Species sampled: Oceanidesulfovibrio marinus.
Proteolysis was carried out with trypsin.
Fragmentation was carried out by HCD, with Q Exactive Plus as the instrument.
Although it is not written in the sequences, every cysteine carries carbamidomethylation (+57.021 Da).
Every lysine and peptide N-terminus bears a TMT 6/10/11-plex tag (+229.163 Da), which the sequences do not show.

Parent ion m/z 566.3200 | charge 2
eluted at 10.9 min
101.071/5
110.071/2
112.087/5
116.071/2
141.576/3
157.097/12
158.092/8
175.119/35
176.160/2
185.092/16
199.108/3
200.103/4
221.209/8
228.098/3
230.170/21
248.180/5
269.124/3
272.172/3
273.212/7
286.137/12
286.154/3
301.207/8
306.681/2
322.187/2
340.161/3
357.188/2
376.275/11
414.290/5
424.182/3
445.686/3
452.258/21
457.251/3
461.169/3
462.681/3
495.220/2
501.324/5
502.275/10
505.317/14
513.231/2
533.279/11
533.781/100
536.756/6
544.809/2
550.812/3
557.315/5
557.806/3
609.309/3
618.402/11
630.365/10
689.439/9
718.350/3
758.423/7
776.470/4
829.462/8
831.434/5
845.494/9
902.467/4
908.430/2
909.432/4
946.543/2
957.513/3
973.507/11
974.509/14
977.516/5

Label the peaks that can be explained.
y(1) +R 175.12
y(4) +QAQ 502.28
y(6) +SE 718.35
y(7) +L 831.43
b(1) +A 301.21
b(2) +L 414.29
b(3) +S 501.32
b(4) +E 630.37
b(5) +Q 758.42
b(6) +A 829.46
b(7) +Q 957.51
y(1)-NH3 158.09
y(2)-NH3 286.15
y(3)-NH3 357.19
a(1) 273.21
precursor-H2O++ 557.32
precursor-NH3++ 557.81
imm. Q 101.07
imm. R-NH3 112.09
whole tag 230.17

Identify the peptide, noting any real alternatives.
ALSEQAQR
Estimated probability: 99%

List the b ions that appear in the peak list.
b1, b2, b3, b4, b5, b6 and b7.

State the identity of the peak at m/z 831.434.
Ion y(7) is the peak at m/z 831.434: the last 7 residues (LSEQAQR), charge 1+.

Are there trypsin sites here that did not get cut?
There are none.